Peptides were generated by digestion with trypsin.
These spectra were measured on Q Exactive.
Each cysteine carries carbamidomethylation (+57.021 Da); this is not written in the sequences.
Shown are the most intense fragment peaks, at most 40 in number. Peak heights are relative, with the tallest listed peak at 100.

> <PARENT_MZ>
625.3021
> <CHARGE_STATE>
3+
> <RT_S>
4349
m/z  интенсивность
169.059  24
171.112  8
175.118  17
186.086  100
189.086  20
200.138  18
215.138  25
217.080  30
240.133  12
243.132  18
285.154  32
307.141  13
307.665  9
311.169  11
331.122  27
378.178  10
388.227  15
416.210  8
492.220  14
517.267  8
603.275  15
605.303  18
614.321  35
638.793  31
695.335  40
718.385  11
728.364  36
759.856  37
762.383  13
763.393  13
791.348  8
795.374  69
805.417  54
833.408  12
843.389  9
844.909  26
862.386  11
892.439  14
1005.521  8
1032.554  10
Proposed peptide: no confident match